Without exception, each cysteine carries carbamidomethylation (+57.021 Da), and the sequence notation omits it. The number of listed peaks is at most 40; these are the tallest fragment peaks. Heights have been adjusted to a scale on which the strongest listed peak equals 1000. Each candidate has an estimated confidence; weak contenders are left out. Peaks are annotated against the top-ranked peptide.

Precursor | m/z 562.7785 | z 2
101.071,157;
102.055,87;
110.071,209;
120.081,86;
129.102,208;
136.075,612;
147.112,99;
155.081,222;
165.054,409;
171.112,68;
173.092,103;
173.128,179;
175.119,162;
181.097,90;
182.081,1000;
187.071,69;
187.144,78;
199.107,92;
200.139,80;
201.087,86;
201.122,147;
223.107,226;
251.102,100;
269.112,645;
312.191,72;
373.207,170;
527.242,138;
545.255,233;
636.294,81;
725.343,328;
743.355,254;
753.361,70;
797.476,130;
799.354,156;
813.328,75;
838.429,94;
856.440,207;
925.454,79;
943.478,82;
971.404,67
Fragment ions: 102.055 (imm. E), 136.075 (imm. Y), 171.112 (int TP-CO), 173.128 (int LS-CO), 181.097 (int TP-H2O), 182.081 (y1), 187.071 (int GE), 199.107 (int TP), 201.122 (int LS), 251.102 (y2-H2O), 269.112 (y2), 312.191 (int PTL), 527.242 (b5-H2O), 545.255 (b5), 725.343 (b7-H2O), 743.355 (b7), 838.429 (b8-H2O), 856.440 (b8), 925.454 (b9-H2O), 943.478 (b9)
Putative IDs:
* KGEETPTLSY | 90%
Elemental formula: C49H77N11O19; Precursor mass error: +2.4 ppm; Termini: one end was not made by the enzyme

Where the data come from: Digested with trypsin. Recorded with HCD fragmentation (instrument: Q Exactive HF).